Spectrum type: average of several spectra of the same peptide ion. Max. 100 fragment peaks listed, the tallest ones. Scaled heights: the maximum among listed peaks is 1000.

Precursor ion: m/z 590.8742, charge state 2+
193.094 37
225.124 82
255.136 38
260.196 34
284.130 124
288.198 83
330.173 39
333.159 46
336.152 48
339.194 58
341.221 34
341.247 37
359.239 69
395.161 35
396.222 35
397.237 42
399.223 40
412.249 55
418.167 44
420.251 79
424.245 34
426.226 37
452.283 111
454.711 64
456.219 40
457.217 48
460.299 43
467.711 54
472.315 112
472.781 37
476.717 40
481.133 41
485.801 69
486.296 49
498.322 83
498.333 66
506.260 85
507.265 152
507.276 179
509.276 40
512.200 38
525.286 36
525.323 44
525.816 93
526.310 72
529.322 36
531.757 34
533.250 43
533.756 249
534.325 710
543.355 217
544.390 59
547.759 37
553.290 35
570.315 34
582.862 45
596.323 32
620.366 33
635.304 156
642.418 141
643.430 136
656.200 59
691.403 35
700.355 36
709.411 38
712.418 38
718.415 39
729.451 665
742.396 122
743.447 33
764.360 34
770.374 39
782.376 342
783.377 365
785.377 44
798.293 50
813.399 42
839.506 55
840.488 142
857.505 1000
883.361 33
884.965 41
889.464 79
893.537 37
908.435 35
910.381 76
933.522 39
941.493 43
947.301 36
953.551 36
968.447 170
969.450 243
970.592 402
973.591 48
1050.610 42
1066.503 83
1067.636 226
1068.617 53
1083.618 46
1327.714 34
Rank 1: IPLQSVALALR (99%)
Modified residues: none | Stretches of unproven order: L10-R11
Ion assignments:
857.505 → y8
534.325 → y10^2
729.451 → y7
970.592 → y9
1067.636 → y10
543.355 → y5
840.488 → y8-NH3
642.418 → y6
472.315 → y4
452.283 → b4
525.816 → y10-NH3^2
288.198 → y2
420.251 → y8-H2O^2
526.310 → y10-NH3^2 13C
359.239 → y3
485.801 → y9^2
339.194 → PLQ internal
839.506 → y8-H2O
486.296 → y9^2 13C
525.323 → y10-H2O^2
1050.610 → y10-NH3
712.418 → y7-NH3
709.411 → b7
426.226 → PLQS internal
893.537 → b9
953.551 → y9-NH3
691.403 → b7-H2O
341.221 → y3-H2O
620.366 → b6-H2O
596.323 → PLQSVA internal

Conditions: The sample comes from Zea mays. MS2 fragmentation method: CID.